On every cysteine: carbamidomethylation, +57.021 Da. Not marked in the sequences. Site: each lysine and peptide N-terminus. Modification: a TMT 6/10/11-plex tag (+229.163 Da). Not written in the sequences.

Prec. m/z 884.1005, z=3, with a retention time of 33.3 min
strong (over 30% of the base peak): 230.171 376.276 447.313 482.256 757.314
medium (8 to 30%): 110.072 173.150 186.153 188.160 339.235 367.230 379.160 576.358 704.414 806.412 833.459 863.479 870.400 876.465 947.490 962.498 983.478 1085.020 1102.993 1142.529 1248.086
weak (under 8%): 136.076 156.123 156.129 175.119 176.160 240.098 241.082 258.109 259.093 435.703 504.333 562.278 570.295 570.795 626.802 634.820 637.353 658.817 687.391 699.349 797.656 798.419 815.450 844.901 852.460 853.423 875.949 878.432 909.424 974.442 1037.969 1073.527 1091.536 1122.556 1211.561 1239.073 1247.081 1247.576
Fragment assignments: 376.276 [y1 +K], 447.313 [y2 +A], 576.358 [y3 +E], 704.414 [y4 +Q], 833.459 [y5 +E], 962.498 [y6 +E], 1091.536 [y7 +E], 947.490 [y13(2+)], 1085.020 [y15(2+) +CD], 1142.529 [y16(2+) +D], 367.230 [b1 +H], 482.256 [b2 +D], 757.314 [b4 +CD], 379.160 [b4(2+)], 870.400 [b5 +L], 435.703 [b5(2+)], 983.478 [b6 +L], 570.295 [b7(2+) +R], 634.820 [b8(2+) +E], 844.901 [b11(2+) +QYE], 909.424 [b12(2+) +E], 1037.969 [b14(2+) +EQ], 687.391 [y4-17], 815.450 [y5-18], 1073.527 [y7-18], 1122.556 [b7-17], 339.235 [a1], 878.432 [precursor-17(3+)], 240.098 [int(EQ-18)], 241.082 [int(EE-18)], 258.109 [int(EQ)], 259.093 [int(EE)], 110.072 [imm(H)], 136.076 [imm(Y)], 230.171 [whole tag], 570.795 [b7(2+)+i]
Call: HDCDLLREQYEEEQEAK
Match probability: 99%
Calculated mass: 2649.2746 Da; Precursor mass error: +1.9 ppm; Share of listed intensity explained: 73%; Cleavages seen: 14 of 16; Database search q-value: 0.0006; Measured neutral mass: 2649.280 Da; Order not fixed by the main ion series: C3-D4, Q9-Y10

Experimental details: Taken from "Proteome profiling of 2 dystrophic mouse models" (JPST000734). The biological material was derived from Mus musculus. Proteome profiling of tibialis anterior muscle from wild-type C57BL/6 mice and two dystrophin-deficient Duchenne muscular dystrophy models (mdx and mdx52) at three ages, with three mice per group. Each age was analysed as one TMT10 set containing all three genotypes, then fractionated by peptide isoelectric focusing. Sample conditions: strain: C57BL/6 background; material: tibialis anterior muscle; health: mixed: healthy and Duchenne muscular dystrophy models; multiplexed genotypes: wild type, mdx, mdx52 (3 mice each); fraction: IEF fraction 37. The peptides come from proteins digested with trypsin. Acquisition details: instrument Q Exactive, fragmentation HCD.